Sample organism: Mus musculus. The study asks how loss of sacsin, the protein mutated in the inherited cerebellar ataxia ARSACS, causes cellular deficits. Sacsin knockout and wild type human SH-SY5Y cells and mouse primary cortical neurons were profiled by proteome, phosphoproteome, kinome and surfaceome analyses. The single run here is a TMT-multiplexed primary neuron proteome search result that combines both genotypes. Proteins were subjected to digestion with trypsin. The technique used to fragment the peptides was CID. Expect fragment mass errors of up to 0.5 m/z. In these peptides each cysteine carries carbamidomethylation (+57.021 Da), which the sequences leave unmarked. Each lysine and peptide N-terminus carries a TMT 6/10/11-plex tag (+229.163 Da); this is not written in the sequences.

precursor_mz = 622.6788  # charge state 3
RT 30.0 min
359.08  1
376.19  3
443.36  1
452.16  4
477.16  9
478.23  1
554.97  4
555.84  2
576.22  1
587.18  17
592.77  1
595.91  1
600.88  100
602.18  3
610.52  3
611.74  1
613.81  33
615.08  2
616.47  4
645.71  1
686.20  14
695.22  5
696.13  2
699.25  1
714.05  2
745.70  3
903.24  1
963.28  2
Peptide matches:
1. TGTSGTTQPETVTK (0.90)
Precursor mass error: -0.1 ppm
Matched intensity: 20%
Cleavages seen: 3 of 13
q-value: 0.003
Protein: Adenomatous polyposis coli protein 2 (Apc2, Q9Z1K7)
Neutral mass: 1865.015 Da
Assignments: 376.19 y1; 452.16 y6^2; 477.16 y2; 478.23 y2 13C; 615.08 b5-18; 686.20 b12-18^2; 695.22 b12^2; 745.70 b13^2; 963.28 b8